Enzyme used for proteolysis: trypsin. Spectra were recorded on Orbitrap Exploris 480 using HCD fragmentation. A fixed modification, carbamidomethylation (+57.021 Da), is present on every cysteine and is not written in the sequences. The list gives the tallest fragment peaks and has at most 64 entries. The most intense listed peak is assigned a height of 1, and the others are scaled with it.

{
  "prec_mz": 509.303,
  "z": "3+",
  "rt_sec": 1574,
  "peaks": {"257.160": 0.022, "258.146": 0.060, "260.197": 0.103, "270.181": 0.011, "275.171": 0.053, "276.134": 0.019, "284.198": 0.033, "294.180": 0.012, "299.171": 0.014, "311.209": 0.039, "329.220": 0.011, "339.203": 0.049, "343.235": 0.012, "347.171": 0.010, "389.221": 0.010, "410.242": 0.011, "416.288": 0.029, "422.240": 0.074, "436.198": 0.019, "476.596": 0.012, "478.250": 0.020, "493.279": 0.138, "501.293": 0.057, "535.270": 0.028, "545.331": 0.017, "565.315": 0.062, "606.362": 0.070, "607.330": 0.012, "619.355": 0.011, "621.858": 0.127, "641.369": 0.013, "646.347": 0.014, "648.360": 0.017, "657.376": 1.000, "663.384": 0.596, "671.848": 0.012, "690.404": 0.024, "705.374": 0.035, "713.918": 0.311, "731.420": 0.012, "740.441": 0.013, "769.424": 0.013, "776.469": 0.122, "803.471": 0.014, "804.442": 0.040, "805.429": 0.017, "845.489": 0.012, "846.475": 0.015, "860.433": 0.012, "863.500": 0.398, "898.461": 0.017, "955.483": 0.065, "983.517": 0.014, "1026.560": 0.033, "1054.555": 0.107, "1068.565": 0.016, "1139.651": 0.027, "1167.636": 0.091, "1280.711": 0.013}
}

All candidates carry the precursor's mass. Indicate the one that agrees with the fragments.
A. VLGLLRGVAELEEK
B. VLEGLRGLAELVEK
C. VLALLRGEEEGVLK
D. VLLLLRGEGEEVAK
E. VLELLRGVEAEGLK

The peptide is VLALLRGEEEGVLK (C).

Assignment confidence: high, 99%
Fragment matches: y2 at 260.20; GVL internal at 270.18; b3 at 284.20; y4 at 416.29; y5 at 545.33; y10^2+ at 565.32; y11^2+ at 621.86; y12^2+ at 657.38; b13^2+ at 690.40; y13^2+ at 713.92; y8 at 860.43; a11 at 1139.65; b11 at 1167.64